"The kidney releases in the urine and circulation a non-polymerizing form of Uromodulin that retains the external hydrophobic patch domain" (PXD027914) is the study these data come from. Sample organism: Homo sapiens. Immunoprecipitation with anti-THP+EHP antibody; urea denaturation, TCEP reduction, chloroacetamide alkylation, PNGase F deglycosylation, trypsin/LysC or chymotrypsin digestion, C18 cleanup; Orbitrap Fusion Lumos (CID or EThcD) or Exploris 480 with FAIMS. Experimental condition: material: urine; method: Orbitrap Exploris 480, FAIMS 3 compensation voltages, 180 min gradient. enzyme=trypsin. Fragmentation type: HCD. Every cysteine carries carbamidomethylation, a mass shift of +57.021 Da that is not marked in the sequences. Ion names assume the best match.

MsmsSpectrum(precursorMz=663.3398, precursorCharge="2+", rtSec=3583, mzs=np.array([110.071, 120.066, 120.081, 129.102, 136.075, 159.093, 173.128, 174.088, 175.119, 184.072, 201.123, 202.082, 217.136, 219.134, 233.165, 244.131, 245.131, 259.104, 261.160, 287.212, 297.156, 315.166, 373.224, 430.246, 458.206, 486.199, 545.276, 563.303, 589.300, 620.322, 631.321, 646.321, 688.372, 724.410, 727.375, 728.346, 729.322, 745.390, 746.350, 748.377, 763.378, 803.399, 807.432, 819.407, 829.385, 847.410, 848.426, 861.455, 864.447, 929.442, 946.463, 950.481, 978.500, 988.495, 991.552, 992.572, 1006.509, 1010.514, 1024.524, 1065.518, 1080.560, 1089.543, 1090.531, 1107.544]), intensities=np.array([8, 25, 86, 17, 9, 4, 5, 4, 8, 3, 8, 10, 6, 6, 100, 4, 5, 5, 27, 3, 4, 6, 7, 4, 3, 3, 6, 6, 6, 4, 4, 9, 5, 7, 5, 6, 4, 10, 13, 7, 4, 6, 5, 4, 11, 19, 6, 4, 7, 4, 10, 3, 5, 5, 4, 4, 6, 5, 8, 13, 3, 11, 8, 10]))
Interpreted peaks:
mz,ion
120.066,y1
219.134,y2
563.303,y5
807.432,y7
864.447,y8
978.500,y9
1065.518,y10
261.160,b2
763.378,b7
1006.509,b9
1107.544,b10
201.123,y2-H2O
847.410,y8-NH3
746.350,b7-NH3
988.495,b9-H2O
1089.543,b10-H2O
1090.531,b10-NH3
545.276,b10-H2O^2
233.165,a2
174.088,int(SN-CO)
184.072,int(SN-H2O)
202.082,int(SN)
217.136,int(PF-CO)
244.131,int(KD)
245.131,int(PF)
259.104,int(SNG)
297.156,int(ISN-H2O)
315.166,int(ISN)
373.224,int(PFK)
430.246,int(GPFK)
589.300,int(PFKDT)
688.372,int(PFKDTV)
120.081,immonium F
Peptide call: FISNGPFKDTVT
Confidence: high, 99%
Competing matches: nothing close
Calculated mass: 1324.6663 Da; Error: -1.0 ppm; Matched intensity: 70%; Cleavages seen: 8 of 11; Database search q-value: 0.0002; Protein: Cadherin-11 (CDH11, P55287); Organism: Homo sapiens; Neutral mass: 1324.665 Da; Specificity: one end was not made by the enzyme; Order not fixed by the main ion series: F1-I2, P6-F7, K8-D9